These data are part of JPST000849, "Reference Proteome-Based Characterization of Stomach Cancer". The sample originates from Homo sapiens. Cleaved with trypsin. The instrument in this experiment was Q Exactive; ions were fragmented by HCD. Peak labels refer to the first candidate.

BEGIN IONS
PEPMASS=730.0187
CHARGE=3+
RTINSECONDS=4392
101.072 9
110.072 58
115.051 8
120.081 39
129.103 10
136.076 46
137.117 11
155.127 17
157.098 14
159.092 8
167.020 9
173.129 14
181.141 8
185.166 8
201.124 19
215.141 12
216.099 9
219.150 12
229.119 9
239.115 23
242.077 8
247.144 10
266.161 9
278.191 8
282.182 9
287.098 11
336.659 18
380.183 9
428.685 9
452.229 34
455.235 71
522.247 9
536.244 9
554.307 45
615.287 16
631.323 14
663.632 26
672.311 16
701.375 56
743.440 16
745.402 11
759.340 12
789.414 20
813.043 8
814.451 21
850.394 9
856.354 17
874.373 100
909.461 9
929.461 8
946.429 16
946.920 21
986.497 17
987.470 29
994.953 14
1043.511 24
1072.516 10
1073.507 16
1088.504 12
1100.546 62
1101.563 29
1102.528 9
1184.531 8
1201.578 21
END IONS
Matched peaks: 155.127 y1+ +K(+8), 455.235 y4+ +GNE, 554.307 y5+ +V, 701.375 y6+ +F, 814.451 y7+ +L, 986.497 y9+ +GD, 1043.511 y10+ +G, 1100.546 y11+ +G, 1201.578 y12+ +T, 239.115 b2+ +HT, 452.229 b4+ +VN, 615.287 b5+ +Y, 672.311 b6+ +G, 336.659 b6++, 759.340 b7+ +S, 874.373 b8+ +D, 987.470 b9+ +L, 1088.504 b10+ +T, 137.117 y1-H2O+, 266.161 y2-H2O+, 856.354 b8-H2O+, 428.685 b8-H2O++, 536.244 b10-NH3++, 1184.531 b12-H2O+, 115.051 internal GG, 129.103 internal VG-CO, 157.098 internal VG, 173.129 internal TV-CO, 201.124 internal TV, 215.141 internal LT, 216.099 internal TGG, 219.150 internal FV-CO, 229.119 internal DL, 247.144 internal FV, 287.098 internal GGGD, 110.072 imm H, 120.081 imm F, 136.076 imm Y
Assignment: HTVNYGSDLTGGGDLFVGNEK(+8) - 99%
Elemental formula: C88[13C]6H142N24[15N]2O34
Theoretical neutral mass: 2187.0324 Da
Precursor mass error: +0.9 ppm
Bonds covered: 15 of 20
Source protein: Keratin, type I cytoskeletal 20 (KRT20, P35900)
Position in protein: 51-71
Protein's organism: Homo sapiens
Residues whose order the peaks leave open: H1-T2, V3-N4, G13-D14, G18-E20